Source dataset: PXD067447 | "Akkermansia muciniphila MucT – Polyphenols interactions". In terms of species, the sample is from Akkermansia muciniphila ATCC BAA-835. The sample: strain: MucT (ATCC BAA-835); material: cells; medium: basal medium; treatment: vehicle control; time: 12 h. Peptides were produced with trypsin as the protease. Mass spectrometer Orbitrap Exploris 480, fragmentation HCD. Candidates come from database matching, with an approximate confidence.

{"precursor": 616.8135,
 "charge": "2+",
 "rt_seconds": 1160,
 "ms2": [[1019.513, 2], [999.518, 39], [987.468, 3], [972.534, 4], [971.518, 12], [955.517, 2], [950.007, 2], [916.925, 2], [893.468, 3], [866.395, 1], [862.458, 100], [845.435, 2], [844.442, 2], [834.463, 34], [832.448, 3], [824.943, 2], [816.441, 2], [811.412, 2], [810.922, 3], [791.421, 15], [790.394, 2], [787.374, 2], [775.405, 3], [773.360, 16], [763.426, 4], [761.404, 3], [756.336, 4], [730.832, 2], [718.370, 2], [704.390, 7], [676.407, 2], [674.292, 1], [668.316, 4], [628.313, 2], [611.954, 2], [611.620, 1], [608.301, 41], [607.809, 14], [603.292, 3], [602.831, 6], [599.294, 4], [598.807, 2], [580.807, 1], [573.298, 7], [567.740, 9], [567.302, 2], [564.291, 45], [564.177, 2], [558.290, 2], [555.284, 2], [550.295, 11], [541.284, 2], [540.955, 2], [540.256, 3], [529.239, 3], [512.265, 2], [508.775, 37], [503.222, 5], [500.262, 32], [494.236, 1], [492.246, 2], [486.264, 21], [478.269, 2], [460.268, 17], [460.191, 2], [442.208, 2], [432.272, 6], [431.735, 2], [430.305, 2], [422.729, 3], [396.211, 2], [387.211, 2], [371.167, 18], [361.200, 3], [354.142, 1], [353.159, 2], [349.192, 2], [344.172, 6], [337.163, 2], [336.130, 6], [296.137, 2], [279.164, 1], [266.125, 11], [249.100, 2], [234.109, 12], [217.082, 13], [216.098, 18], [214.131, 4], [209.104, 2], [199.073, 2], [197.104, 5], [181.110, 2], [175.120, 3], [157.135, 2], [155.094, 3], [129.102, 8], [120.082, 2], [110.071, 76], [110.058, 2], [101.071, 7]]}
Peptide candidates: {"GRFVPFSAHQS": "99%"}
Modified residues: none
Chemical formula: C56H81N17O15
Calculated monoisotopic mass: 1231.6098 Da
Error: +2.1 ppm
Matched intensity: 75%
Backbone bonds with an ion: 9 of 10
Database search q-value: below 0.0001
Protein match: MnmC-like methyltransferase domain-containing protein (Amuc_0693, B2UPZ5)
Location: 216-226
Precursor neutral mass: 1231.612 Da
Peak labels:
mz,ion
234.109,y2+
371.167,y3+
442.208,y4+
529.239,y5+
773.360,y7+
214.131,b2+
361.200,b3+
460.268,b4+
279.164,b5++
704.390,b6+
791.421,b7+
396.211,b7++
862.458,b8+
431.735,b8++
999.518,b9+
500.262,b9++
564.291,b10++
216.098,y2-H2O+
217.082,y2-NH3+
353.159,y3-H2O+
354.142,y3-NH3+
756.336,y7-NH3+
197.104,b2-NH3+
344.172,b3-NH3+
387.211,b7-H2O++
844.442,b8-H2O+
845.435,b8-NH3+
422.729,b8-H2O++
555.284,b10-H2O++
432.272,a4+
763.426,a7+
834.463,a8+
971.518,a9+
607.809,precursor-H2O++
608.301,precursor-NH3++
181.110,AH-CO internal
209.104,AH internal
266.125,HQ internal
296.137,SAH internal
337.163,AHQ internal
540.256,PFSAH internal
668.316,PFSAHQ internal
101.071,immonium Q
110.071,immonium H
120.082,immonium F